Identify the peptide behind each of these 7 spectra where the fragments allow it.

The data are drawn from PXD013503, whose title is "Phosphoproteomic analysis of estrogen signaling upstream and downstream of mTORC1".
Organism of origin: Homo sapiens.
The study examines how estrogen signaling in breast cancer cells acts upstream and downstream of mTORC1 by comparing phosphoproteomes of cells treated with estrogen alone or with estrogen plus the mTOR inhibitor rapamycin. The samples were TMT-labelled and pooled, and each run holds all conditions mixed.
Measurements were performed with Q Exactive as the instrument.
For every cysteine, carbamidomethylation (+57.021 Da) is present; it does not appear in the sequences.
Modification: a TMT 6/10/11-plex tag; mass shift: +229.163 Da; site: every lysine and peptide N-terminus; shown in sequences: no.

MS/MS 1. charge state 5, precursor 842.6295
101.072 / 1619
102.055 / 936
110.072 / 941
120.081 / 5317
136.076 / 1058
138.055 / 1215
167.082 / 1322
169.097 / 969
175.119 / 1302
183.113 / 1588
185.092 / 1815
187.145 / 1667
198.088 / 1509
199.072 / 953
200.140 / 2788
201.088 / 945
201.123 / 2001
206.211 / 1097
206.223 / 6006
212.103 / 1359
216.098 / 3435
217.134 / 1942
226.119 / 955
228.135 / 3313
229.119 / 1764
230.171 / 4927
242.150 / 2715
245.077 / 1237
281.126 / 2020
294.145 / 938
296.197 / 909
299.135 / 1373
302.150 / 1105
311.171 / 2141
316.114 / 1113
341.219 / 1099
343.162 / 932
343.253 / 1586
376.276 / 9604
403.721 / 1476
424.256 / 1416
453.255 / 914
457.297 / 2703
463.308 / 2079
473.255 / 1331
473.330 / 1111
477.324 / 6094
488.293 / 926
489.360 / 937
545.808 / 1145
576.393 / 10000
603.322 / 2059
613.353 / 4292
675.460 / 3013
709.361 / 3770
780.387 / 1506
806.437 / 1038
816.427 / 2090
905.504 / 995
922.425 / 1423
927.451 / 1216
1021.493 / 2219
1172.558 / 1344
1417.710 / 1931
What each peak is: none made
Interpretation: no confident match

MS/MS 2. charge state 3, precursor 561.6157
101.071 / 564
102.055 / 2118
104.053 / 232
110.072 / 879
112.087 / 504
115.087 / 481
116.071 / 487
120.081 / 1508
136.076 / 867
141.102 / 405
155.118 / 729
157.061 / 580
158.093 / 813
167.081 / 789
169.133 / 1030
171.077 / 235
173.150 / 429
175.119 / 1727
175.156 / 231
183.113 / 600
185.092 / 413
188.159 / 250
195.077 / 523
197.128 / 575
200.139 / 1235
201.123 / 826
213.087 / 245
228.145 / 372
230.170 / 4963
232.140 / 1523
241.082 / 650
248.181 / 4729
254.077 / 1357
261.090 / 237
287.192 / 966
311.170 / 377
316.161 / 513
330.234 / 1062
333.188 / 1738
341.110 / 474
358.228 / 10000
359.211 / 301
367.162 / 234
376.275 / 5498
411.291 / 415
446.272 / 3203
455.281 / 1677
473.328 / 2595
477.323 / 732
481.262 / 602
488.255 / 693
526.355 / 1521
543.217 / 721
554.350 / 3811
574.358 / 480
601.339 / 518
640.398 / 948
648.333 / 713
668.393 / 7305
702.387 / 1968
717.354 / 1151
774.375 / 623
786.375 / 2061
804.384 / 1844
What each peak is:
y1	175.119
y2	232.140
y3	333.188
y4	446.272
y6	648.333
b1	287.192
b2	358.228
b3	455.281
b4	554.350
b5	668.393
y1-NH3	158.093
y3-NH3	316.161
y7-H3PO4	717.354
y8-H3PO4	804.384
a2	330.234
a4	526.355
a5	640.398
int PV-CO	169.133
int IS-H2O	183.113
int PV	197.128
int IS	201.123
int PVN	311.170
Imm-R-NH3	112.087
cleaved tag	230.170
Interpretation: GAPVNISS[Phospho]SDLTGR
Reliability: favoured
Alternatives: GAPVNIS[Phospho]SSDLTGR, outside chance
These differ only in where the modification sits.

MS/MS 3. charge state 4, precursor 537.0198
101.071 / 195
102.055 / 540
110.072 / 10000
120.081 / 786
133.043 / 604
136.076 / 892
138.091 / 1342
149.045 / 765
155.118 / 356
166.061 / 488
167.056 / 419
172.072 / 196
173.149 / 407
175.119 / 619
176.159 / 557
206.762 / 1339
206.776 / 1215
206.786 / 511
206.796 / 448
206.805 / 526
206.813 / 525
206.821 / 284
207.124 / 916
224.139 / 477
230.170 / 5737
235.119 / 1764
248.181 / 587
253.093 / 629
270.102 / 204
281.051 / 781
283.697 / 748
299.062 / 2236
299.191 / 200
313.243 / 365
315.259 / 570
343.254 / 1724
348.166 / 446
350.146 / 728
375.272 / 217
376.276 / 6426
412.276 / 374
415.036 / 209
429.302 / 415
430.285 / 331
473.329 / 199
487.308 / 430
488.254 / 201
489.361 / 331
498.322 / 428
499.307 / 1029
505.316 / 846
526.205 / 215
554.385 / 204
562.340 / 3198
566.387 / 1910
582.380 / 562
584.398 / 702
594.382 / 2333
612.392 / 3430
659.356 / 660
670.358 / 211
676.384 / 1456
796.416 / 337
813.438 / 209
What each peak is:
y1	376.276
y2	505.316
y3	562.340
y4	676.384
y5	813.438
b1	343.254
b2	430.285
y2-H2O	487.308
y4-NH3	659.356
y5-NH3	796.416
b2-H2O	412.276
b3-H3PO4	499.307
b4-H3PO4	612.392
a1	315.259
int NG	172.072
int PH-CO	207.124
int PH	235.119
int HD	253.093
int PHD	350.146
int HDLC	526.205
Imm-E	102.055
Imm-H	110.072
Imm-C(cam)	133.043
cleaved tag	230.170
Interpretation: ISS[Phospho]IPHDLCHNGEK
Reliability: probable
Alternatives: IS[Phospho]SIPHDLCHNGEK, outside chance
These differ only in where the modification sits.
Error: +0.4 ppm | Explained intensity: 62%

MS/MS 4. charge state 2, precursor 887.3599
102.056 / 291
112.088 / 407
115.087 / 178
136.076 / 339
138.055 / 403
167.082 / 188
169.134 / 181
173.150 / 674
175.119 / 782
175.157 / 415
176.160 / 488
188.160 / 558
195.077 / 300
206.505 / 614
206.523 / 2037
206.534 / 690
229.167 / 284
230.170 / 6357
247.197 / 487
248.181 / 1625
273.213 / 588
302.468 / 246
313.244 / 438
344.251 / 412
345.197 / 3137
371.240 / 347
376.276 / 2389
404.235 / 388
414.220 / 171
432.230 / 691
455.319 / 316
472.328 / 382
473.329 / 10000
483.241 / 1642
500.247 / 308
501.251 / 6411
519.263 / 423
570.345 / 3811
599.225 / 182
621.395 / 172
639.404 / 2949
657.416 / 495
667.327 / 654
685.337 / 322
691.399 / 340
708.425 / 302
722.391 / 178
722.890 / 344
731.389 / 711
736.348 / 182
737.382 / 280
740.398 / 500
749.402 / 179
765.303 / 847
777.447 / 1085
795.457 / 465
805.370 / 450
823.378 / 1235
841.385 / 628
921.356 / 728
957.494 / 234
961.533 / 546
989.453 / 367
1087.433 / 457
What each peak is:
y1	376.276
y2	473.329
y4	737.382
b1	345.197
b2	432.230
b3	599.225
y2-H2O	455.319
y4-H3PO4	639.404
b2-H2O	414.220
b3-H3PO4	501.251
b5-H3PO4	685.337
b5-H2O	765.303
a2	404.235
cleaved tag	230.170
Interpretation: DSS[Phospho]PSSS[Phospho]PS[Phospho]PK
Reliability: uncertain
Alternatives: DSS[Phospho]PSS[Phospho]SPS[Phospho]PK, outside chance; DSSPS[Phospho]SS[Phospho]PS[Phospho]PK, outside chance; DSS[Phospho]PSS[Phospho]S[Phospho]PSPK, outside chance
These differ only in where the modification sits.

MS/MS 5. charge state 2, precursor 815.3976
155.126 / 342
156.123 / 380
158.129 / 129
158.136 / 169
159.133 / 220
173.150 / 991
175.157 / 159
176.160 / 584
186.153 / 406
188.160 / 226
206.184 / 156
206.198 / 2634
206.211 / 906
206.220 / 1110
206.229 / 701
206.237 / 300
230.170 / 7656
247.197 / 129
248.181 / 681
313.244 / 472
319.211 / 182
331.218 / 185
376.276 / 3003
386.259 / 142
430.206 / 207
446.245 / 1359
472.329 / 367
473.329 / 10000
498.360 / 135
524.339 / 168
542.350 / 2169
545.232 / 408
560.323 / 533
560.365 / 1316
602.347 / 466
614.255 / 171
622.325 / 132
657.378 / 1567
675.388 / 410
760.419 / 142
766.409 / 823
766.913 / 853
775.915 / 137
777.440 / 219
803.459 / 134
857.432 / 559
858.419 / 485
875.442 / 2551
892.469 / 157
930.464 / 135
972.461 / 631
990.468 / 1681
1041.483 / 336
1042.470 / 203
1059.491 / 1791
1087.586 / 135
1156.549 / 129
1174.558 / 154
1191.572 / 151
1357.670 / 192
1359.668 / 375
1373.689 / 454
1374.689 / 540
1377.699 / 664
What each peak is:
y1	376.276
y2	473.329
b1	331.218
b2	446.245
b3	602.347
b5	760.419
b6	875.442
b7	990.468
y3-H3PO4	542.350
y3-H2O	622.325
y4-H3PO4	657.378
b6-H2O	857.432
b6-NH3	858.419
b7-H2O	972.461
b8-H3PO4	1059.491
b9-H3PO4	1156.549
prec-H3PO4^2	766.409
int DRGT	430.206
cleaved tag	230.170
prec-H3PO4^2 13C	766.913
Interpretation: TDRGTDDS[Phospho]PK
Reliability: secure
Alternatives: none close
Error: -0.4 ppm | Explained intensity: 66%

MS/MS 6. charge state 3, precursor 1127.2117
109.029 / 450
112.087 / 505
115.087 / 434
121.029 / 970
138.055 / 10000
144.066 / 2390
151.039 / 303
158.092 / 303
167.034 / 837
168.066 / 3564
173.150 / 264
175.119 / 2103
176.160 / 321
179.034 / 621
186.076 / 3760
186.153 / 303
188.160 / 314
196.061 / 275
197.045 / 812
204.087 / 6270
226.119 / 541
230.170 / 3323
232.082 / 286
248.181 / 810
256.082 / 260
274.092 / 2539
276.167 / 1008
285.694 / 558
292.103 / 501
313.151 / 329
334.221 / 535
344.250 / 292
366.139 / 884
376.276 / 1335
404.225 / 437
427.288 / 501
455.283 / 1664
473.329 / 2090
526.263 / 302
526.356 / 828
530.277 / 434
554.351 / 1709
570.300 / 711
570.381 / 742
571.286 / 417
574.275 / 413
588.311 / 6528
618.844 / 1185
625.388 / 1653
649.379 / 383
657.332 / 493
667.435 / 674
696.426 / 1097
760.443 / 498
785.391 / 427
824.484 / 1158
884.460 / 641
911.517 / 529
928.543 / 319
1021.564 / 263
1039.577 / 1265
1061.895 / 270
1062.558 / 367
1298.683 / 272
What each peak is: none made
Interpretation: none found

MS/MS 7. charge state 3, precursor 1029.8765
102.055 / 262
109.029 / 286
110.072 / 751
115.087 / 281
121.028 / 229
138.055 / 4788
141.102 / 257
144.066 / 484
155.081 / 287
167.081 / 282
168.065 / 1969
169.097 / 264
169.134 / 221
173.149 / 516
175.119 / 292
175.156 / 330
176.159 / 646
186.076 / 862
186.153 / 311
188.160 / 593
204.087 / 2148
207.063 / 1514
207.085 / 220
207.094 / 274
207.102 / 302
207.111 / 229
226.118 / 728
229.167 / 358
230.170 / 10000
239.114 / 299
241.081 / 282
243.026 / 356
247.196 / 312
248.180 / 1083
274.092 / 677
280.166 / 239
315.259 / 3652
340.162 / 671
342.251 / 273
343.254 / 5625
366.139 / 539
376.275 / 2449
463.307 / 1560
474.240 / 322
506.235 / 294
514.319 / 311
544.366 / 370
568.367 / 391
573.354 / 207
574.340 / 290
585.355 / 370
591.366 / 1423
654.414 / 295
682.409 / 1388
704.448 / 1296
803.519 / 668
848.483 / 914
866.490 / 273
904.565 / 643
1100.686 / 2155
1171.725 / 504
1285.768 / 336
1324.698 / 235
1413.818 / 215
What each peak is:
y1	376.275
y2	463.307
y3	591.366
y4	704.448
y5	803.519
y6	904.565
y8	1100.686
y9	1171.725
y10	1285.768
y11	1413.818
b1	343.254
b3	568.367
b4	682.409
b6	866.490
y3-H2O	573.354
y3-NH3	574.340
b6-H2O	848.483
a1	315.259
a4	654.414
int AP-CO	141.102
int AP	169.097
int PQ	226.118
int PQN	340.162
Imm-H	110.072
cleaved tag	230.170
Interpretation: IPQNPSPHT[Phospho]HQQQNAPVTVIQSK
Reliability: uncertain
Alternatives: IPQNPS[Phospho]PHTHQQQNAPVTVIQSK, uncertain
These differ only in where the modification sits.